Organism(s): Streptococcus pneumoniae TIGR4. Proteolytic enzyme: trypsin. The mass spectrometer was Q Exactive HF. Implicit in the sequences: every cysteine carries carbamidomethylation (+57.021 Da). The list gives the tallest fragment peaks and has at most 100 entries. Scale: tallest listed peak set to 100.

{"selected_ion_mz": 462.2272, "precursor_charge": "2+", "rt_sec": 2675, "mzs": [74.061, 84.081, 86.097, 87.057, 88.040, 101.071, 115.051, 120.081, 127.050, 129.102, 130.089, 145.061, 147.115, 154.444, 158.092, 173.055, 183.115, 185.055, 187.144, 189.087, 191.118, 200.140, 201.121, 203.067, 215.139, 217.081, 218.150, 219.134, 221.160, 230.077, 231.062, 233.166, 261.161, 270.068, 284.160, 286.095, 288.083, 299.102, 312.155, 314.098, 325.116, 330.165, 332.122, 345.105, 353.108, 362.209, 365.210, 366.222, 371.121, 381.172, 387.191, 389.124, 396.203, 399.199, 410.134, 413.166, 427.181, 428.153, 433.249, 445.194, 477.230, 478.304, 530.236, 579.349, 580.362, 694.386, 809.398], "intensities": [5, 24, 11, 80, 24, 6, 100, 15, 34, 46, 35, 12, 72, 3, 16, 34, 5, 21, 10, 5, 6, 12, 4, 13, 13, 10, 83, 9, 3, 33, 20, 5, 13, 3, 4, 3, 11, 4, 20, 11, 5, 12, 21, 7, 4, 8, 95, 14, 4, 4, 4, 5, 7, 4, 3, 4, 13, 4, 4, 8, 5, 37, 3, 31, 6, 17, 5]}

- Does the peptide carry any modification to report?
  Negative.

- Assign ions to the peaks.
  147.115 (y_1), 218.150 (y_2), 478.304 (y_4), 579.349 (y_5), 694.386 (y_6), 809.398 (y_7), 115.051 (b_2), 230.077 (b_3), 345.105 (b_4), 129.102 (y_1-H2O), 130.089 (y_1-NH3), 200.140 (y_2-H2O), 201.121 (y_2-NH3), 396.203 (y_7-H2O^2), 87.057 (a_2), 145.061 (internal GD-CO), 173.055 (internal GD), 187.144 (internal TL-CO), 189.087 (internal DT-CO), 203.067 (internal DD-CO), 215.139 (internal TL), 217.081 (internal DT), 231.062 (internal DD), 233.166 (internal LF-CO), 261.161 (internal LF), 288.083 (internal GDD), 312.155 (internal DTL-H2O), 330.165 (internal DTL), 362.209 (internal TLF), 433.249 (internal TLFA), 445.194 (internal DDTL), 74.061 (imm. T), 84.081 (imm. K-NH3), 86.097 (imm. L/I), 88.040 (imm. D), 120.081 (imm. F)

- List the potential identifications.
  #1 GGDDTLFAK (99%)

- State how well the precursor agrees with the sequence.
  That is an error of +0.3 ppm, since the calculated m/z is 462.2271.

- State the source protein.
  Large ribosomal subunit protein bL27 (rpmA, P66135), residues 62 to 70.